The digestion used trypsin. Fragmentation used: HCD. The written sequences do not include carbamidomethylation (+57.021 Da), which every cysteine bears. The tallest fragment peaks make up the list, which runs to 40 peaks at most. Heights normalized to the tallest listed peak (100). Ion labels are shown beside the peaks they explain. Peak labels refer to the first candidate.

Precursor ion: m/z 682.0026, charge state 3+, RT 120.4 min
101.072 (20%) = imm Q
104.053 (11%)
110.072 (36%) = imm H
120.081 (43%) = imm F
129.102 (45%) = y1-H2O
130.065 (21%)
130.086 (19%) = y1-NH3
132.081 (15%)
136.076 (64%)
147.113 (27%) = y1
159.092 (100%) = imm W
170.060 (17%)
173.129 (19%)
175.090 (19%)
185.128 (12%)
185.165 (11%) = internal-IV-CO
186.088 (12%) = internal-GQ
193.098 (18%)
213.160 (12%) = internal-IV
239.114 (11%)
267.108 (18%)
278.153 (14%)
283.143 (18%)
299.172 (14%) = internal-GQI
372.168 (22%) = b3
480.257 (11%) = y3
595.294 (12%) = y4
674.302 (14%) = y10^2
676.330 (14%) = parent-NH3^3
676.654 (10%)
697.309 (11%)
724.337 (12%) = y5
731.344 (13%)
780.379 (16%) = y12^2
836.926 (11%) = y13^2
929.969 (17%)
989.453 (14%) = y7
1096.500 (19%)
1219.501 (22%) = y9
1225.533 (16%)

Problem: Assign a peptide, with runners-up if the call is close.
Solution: WGQIVLKN[+0.9840]DHQEDFWK
Match probability: 95%
Next best: none close

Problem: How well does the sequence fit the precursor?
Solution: The m/z calculates to 682.0023, so the error is +0.5 ppm.